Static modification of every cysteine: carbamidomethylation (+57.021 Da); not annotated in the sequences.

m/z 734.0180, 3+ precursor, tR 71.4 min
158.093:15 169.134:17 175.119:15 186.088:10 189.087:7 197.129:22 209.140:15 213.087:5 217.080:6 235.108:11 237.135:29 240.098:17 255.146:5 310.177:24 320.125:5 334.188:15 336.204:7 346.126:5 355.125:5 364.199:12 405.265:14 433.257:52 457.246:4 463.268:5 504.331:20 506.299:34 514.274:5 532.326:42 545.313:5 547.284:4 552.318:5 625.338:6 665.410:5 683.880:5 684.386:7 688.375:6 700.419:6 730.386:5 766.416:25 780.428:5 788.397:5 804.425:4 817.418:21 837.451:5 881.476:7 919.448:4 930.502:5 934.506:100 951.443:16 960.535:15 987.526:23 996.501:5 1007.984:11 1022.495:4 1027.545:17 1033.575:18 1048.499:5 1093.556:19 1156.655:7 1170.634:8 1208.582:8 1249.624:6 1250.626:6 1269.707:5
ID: NAINERPHSFDDCVIWAR, 90%
PTMs: only the fixed ones; Theoretical neutral mass: 2199.0280 Da; Matched intensity: 9%; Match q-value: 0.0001; Protein's organism: Bombyx mori; Precursor neutral mass: 2199.032 Da; Order not fixed by the main ion series: N1-A2, N4-D11, C13-A17
Peak annotations:
158.093 15 a2
169.134 17 none
175.119 15 y1
186.088 10 b2
189.087 7 none
197.129 22 none
209.140 15 none
213.087 5 none
217.080 6 none
235.108 11 none
237.135 29 none
240.098 17 none
255.146 5 none
310.177 24 none
320.125 5 none
334.188 15 none
336.204 7 none
346.126 5 none
355.125 5 none
364.199 12 none
405.265 14 none
433.257 52 none
457.246 4 none
463.268 5 none
504.331 20 none
506.299 34 none
514.274 5 none
532.326 42 none
545.313 5 none
547.284 4 none
552.318 5 none
625.338 6 none
665.410 5 none
683.880 5 none
684.386 7 none
688.375 6 none
700.419 6 none
730.386 5 none
766.416 25 none
780.428 5 none
788.397 5 none
804.425 4 y6
817.418 21 none
837.451 5 none
881.476 7 none
919.448 4 y7
930.502 5 none
934.506 100 none
951.443 16 y15++
960.535 15 none
987.526 23 none
996.501 5 none
1007.984 11 y16++
1022.495 4 none
1027.545 17 none
1033.575 18 none
1048.499 5 none
1093.556 19 none
1156.655 7 none
1170.634 8 none
1208.582 8 none
1249.624 6 none
1250.626 6 none
1269.707 5 none
Looks chimeric with: VPVHVPAPYPVYK/2 at m/z 733.41, with 197.129 is b2 | 310.177 is y2 | 433.257 is b4 | 506.299 is y4 | 532.326 is b5 | 700.419 is b7 | 766.416 is y6 | 837.451 is y7 | 934.506 is y8 | 960.535 is b9 | 1033.575 is y9 | 1156.655 is b11 | 1170.634 is y10 | 1269.707 is y11

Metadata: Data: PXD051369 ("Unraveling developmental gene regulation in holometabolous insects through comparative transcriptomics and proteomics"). Taxon: Bombyx mori. Sample details: material: whole animal; time: pupa, day 3 post-pupation; stage: pupa. Digested with trypsin. The instrument was Orbitrap Exploris 480, and the fragmentation method was HCD.